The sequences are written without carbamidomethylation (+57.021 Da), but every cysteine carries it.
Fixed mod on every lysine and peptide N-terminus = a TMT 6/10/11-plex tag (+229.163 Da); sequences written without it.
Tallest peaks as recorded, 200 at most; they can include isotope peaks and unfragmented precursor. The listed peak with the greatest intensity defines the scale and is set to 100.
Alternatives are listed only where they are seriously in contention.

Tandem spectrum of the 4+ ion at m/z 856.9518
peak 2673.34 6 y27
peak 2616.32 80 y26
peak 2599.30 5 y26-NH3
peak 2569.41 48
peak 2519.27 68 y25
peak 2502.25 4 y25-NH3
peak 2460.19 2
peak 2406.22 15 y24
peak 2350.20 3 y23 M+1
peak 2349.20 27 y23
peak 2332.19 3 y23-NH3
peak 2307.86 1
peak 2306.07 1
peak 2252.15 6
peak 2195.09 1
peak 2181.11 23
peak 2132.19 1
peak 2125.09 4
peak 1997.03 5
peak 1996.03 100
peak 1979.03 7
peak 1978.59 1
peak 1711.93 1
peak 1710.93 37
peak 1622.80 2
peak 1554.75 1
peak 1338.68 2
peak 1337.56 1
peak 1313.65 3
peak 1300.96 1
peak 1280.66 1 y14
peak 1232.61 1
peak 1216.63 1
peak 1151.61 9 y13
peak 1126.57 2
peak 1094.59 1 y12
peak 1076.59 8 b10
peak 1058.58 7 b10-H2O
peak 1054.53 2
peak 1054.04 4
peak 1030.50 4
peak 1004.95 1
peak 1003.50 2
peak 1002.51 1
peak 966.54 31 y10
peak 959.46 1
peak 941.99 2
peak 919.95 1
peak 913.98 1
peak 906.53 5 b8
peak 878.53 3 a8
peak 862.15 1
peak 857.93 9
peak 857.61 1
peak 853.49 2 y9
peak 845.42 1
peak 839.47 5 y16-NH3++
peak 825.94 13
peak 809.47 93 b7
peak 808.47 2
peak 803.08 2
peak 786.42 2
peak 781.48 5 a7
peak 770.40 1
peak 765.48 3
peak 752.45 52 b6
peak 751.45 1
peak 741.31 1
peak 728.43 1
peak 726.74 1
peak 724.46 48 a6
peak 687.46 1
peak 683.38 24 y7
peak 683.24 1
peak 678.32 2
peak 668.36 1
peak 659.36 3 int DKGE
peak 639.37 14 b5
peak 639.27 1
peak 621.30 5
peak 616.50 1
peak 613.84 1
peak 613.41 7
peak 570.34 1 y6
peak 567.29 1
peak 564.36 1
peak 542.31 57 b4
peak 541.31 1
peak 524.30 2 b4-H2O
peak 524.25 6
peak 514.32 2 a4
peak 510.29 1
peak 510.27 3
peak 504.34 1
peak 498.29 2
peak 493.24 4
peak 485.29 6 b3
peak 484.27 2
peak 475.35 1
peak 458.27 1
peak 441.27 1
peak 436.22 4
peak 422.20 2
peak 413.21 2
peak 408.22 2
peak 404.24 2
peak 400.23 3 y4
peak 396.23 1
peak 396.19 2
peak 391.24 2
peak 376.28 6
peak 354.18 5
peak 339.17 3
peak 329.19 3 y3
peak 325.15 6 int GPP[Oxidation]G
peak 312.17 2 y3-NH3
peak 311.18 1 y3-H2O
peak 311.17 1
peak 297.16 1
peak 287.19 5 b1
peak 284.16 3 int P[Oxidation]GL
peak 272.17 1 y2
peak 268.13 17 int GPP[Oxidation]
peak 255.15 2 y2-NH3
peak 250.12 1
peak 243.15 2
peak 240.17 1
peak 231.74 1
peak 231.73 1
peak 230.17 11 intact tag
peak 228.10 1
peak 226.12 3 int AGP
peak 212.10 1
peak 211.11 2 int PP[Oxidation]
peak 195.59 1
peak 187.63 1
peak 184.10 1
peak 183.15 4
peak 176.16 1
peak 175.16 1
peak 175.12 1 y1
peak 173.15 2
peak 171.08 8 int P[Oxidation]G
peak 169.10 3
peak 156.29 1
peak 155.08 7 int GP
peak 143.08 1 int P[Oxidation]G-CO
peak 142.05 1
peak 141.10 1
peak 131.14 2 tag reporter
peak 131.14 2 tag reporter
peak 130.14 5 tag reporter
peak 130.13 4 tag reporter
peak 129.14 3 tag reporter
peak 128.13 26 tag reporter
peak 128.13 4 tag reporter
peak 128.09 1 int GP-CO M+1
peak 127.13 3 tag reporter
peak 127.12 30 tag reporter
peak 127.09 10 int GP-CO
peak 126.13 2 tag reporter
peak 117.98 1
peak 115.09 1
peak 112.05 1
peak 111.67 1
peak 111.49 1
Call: GPTGPIGPP[Oxidation]GP[Oxidation]AGQP[Oxidation]GDKGEGGAP[Oxidation]GLP[Oxidation]GIAGPR - 0.75
Measured neutral mass: 3423.778 Da

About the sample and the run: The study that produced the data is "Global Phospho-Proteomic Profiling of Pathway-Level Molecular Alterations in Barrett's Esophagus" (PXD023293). Sample from Homo sapiens. Conditions of this sample: material: esophageal biopsy; multiplexed: Barrett's esophagus, paired adjacent normal and non-Barrett's control biopsies. The digestion used trypsin. The experiment used Q Exactive HF-X as its mass spectrometer. Multiply charged fragments may be listed at their singly charged m/z, since the data were charge-deconvoluted.